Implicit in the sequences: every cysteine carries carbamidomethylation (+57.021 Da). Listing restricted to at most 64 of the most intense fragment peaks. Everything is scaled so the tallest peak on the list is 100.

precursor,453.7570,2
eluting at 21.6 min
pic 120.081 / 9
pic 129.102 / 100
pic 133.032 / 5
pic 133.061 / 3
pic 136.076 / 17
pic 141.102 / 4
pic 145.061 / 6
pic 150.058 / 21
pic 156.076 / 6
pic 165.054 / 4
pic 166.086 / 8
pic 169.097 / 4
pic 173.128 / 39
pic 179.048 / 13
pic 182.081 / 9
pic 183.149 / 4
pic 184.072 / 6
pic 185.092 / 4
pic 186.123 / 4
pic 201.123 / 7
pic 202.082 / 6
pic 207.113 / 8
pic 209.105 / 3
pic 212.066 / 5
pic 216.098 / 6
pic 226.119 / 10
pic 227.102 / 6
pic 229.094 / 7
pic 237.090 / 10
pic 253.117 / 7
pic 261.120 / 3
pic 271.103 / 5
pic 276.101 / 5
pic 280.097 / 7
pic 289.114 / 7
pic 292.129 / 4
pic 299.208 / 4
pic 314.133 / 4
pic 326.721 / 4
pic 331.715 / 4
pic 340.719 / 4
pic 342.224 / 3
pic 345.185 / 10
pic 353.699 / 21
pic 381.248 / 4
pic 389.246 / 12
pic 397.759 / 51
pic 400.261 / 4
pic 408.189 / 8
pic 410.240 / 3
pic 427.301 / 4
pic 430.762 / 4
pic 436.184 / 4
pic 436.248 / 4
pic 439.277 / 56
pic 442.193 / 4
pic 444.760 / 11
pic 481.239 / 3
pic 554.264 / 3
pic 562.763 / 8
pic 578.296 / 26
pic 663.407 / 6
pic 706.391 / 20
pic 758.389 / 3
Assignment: SLKGIKTC (confidence 0.99)
Monoisotopic mass: 905.5004 Da | Explained intensity: 24% | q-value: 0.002 | Protein: Heterogeneous nuclear ribonucleoprotein U (HNRNPU, Q00839) | Position in protein: 382-389 | Observed mass: 905.499 Da
Annotation:
- a(2), 173.128
- y(1), 179.048
- b(2), 201.123
- y(2), 280.097
- int LKG, 299.208
- y(6)-NH3^2+, 345.185
- y(6)^2+, 353.699
- y(3), 408.189
- y(7)^2+, 410.240
- int KGIK, 427.301
- y(5), 578.296
- y(6), 706.391

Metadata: Source organism: Homo sapiens. Conditions of this sample: strain: HEK 293T; extract: chymotrypsin digest. The protease used was chymotrypsin. The measurements used Q Exactive as the mass spectrometer and HCD for fragmentation.